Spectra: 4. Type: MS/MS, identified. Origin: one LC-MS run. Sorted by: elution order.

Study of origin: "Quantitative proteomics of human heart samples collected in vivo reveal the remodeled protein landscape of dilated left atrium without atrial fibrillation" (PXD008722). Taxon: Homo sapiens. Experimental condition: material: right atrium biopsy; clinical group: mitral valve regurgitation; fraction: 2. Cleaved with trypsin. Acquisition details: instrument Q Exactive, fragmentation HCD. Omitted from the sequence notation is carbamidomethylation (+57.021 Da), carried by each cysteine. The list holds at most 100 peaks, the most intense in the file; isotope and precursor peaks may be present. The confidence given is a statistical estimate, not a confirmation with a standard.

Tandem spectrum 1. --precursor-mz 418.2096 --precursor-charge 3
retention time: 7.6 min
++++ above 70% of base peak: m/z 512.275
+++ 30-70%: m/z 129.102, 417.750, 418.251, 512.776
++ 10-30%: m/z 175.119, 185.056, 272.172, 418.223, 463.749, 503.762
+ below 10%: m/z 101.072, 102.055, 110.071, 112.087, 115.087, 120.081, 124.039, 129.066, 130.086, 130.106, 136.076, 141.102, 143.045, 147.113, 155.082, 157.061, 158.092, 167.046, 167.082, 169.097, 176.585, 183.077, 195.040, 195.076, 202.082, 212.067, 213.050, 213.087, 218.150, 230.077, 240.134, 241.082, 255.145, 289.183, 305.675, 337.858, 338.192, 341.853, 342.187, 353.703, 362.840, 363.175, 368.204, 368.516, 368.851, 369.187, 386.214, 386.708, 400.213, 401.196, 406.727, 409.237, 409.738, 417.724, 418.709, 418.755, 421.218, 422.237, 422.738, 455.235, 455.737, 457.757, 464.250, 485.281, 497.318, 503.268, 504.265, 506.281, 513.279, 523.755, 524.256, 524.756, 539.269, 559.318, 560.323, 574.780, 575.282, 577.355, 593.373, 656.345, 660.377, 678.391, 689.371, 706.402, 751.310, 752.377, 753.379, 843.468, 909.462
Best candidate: DNPNRGNVNPR
Probability correct: 99%
PTMs: none | Formula: C49H81N21O18 | Precursor mass error: +0.1 ppm | Bond coverage: 8 of 10 | Taxon: Homo sapiens
Marked peaks: y9(2+) (512.275), y9(2+) 13C (512.776), y1 (175.119), y2 (272.172), y9-NH3(2+) (503.762), y8(2+) (463.749), y2-NH3 (255.145), y3 (386.214), b2-NH3 (213.050), b2 (230.077), y9(3+) (341.853), y6 (656.345), y8-NH3(2+) (455.235), a2 (202.082), imm(R-NH3) (112.087), b2-H2O (212.067), b7-NH3 (751.310), y1-NH3 (158.092), y7(2+) (406.727), y8(2+) 13C (464.250), y8-NH3 (909.462), y4 (485.281), y9(2+) 13C2 (513.279), y9-NH3(2+) 13C (504.265), PNRGN internal (539.269), y9(3+) 13C (342.187), y3-H2O (368.204), y8-NH3(2+) 13C (455.737)

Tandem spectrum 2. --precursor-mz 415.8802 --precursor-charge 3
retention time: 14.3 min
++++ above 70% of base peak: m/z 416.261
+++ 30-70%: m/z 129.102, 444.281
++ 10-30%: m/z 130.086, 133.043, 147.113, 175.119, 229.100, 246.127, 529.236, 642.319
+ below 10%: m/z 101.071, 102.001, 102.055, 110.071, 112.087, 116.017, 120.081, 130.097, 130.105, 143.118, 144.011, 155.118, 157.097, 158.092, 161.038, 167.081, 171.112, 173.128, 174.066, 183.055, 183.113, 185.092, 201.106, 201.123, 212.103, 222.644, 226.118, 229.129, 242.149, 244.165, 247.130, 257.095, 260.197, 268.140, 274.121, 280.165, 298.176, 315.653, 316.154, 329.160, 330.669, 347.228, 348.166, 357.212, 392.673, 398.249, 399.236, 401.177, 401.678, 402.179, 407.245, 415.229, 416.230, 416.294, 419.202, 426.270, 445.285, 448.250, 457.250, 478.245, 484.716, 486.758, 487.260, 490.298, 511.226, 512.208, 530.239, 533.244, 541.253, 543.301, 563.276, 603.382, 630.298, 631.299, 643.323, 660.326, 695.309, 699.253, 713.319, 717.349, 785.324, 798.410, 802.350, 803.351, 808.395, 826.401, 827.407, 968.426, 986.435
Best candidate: CLQREDPSLK
Probability correct: 99%
PTMs: only the fixed ones | Formula: C51H88N16O18S | Precursor mass error: +0.4 ppm | Bond coverage: 6 of 9 | Taxon: Homo sapiens
Marked peaks: y4 (444.281), y1-H2O (129.102), a2 (246.127), QRED internal (529.236), y1 (147.113), y1-NH3 (130.086), a1 (133.043), y2 (260.197), b6 (802.350), y8(2+) (486.758), RED internal (401.177), y3 (347.228), y4 13C (445.285), y9(2+) (543.301), QRED internal 13C (530.239), b6-NH3 (785.324), PSL-H2O internal (280.165), b6-H2O(2+) (392.673), y8(2+) 13C (487.260), y4-H2O (426.270), imm(Q) (101.071), imm(E) (102.055), y4(2+) (222.644), b2 (274.121), PSL internal (298.176), b8-H2O (968.426), b8 (986.435), y8-NH3(2+) (478.245), b6 13C (803.351), a2 13C (247.130), RED internal 13C (402.179), y1-H2O 13C (130.105), b4-NH3 (541.253), imm(R-NH3) (112.087), LQR internal (398.249), b8-H2O(2+) (484.716)

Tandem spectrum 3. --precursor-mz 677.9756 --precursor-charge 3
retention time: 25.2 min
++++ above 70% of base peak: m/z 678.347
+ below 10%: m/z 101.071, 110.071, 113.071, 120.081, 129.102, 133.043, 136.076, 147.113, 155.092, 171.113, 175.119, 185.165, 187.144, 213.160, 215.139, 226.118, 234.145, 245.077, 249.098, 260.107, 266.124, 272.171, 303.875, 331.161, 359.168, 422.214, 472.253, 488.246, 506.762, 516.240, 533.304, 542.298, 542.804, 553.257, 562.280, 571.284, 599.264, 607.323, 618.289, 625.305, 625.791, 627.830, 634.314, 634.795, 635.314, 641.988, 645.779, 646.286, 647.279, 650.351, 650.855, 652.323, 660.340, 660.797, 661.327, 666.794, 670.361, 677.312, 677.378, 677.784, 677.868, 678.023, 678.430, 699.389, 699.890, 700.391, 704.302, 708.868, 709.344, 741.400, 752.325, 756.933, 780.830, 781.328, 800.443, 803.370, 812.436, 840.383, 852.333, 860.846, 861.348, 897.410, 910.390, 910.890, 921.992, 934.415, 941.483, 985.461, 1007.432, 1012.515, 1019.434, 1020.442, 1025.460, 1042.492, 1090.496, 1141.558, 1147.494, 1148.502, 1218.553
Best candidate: VLVCGGNGGAGASCFHSEPR
Probability correct: 99%
PTMs: only the fixed ones | Formula: C83H130N28O28S2 | Precursor mass error: -0.1 ppm | Bond coverage: 12 of 19 | Taxon: Homo sapiens
Marked peaks: imm(H) (110.071), b2 (213.160), a2 (185.165), y1 (175.119), y2 (272.171), y17(2+) (860.846), y10 (1147.494), y16(2+) (780.830), y8 (1019.434), y17(2+) 13C (861.348), y4 (488.246), y17-NH3(2+) (852.333), imm(F) (120.081), y16(2+) 13C (781.328), y5 (625.305), y11 (1218.553), y13(2+) (666.794), y10 13C (1148.502), imm(C(cam)) (133.043), y8 13C (1020.442), y18(2+) (910.390), y15(2+) (752.325), b4 (472.253), y18(2+) 13C (910.890)

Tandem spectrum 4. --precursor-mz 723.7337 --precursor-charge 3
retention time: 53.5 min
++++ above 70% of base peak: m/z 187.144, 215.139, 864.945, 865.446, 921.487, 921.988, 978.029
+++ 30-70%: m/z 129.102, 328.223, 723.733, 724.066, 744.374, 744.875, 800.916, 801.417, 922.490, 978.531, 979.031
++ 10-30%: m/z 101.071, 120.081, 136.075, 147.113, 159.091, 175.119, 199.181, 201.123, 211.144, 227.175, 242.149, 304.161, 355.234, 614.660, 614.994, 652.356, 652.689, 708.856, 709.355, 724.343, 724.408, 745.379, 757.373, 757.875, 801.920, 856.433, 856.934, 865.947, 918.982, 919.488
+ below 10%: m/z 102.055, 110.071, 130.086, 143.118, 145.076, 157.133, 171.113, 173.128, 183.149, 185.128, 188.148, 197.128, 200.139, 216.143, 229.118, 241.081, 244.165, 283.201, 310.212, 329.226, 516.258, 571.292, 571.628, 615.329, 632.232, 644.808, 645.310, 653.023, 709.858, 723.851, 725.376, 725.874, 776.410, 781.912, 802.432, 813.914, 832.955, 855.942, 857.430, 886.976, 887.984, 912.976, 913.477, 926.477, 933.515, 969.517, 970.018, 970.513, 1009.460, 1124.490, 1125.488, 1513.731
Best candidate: TLLLQIAKQELEREAEER
Probability correct: 99%
PTMs: none | Formula: C93H161N27O32 | Precursor mass error: -0.4 ppm | Bond coverage: 10 of 17 | Taxon: Homo sapiens
Marked peaks: y14(2+) (864.945), b2 (215.139), a2 (187.144), y15(2+) 13C (921.988), y14(2+) 13C (865.446), y15(2+) (921.487), y16(2+) (978.029), y16(2+) 13C (978.531), y13(2+) (800.916), y12(2+) (744.374), y13(2+) 13C (801.417), p(3+) 13C (724.066), y12(2+) 13C (744.875), b3 (328.223), y16(2+) 13C2 (979.031), y15(2+) 13C2 (922.490), p(3+) (723.733), y1 (175.119), y14(2+) 13C2 (865.947), y2 (304.161), y14-NH3(2+) (856.433), y14-NH3(2+) 13C (856.934), y16(3+) 13C (652.689), y11(2+) (708.856), y13(2+) 13C2 (801.920), y15(3+) 13C (614.994), y16(3+) (652.356), y15(3+) (614.660), imm(Q) (101.071), y12(2+) 13C2 (745.379), LL internal (227.175), y11(2+) 13C (709.355), LQ internal (242.149), LL-CO internal (199.181), LLQ internal (355.234), y16-NH3(2+) 13C (970.018), y15-NH3(2+) 13C (913.477), y16-NH3(2+) (969.517), IA-CO internal (157.133), y16(3+) 13C2 (653.023), y14-H2O(2+) (855.942), b3-H2O (310.212), a2 13C (188.148), b2 13C (216.143), imm(E) (102.055), y10(2+) 13C (645.310), y10(2+) (644.808), y14-NH3(2+) 13C2 (857.430), b2-H2O (197.128), b3 13C (329.226), y15-NH3(2+) (912.976), IA internal (185.128), AK internal (200.139), y16-NH3(2+) 13C2 (970.513), y11(2+) 13C2 (709.858), b16(2+) (933.515), y8(2+) (516.258), y15(3+) 13C2 (615.329)